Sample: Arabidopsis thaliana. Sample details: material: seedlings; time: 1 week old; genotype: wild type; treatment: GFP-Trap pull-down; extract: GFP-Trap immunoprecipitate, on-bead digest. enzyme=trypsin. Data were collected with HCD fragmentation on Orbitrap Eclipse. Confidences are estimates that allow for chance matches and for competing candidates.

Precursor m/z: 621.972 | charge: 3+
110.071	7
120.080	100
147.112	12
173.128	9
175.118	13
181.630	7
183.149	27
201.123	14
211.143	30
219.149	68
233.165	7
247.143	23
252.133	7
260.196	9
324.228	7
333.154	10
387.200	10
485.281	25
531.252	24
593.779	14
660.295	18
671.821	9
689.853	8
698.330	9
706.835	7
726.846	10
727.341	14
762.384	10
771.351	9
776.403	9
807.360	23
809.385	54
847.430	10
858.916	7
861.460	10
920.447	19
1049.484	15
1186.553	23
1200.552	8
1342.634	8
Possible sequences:
  FVFQGVHEIFEGSPDR (prob. 99%)
Measured neutral mass: 1862.894 Da
Order taken from the database: F3-Q4, G5-V6, G12-S13, P14-D15
Labelled peaks:
110.071 → Imm-H
120.080 → Imm-F
175.118 → y1
219.149 → a2
247.143 → b2
333.154 → FQG internal
387.200 → y3
531.252 → y5
593.779 → y10 2+
660.295 → y6
671.821 → y12 2+
726.846 → y13-H2O 2+
727.341 → y13-NH3 2+
807.360 → y7
809.385 → y14 2+
858.916 → y15 2+
920.447 → y8
1049.484 → y9
1186.553 → y10
1342.634 → y12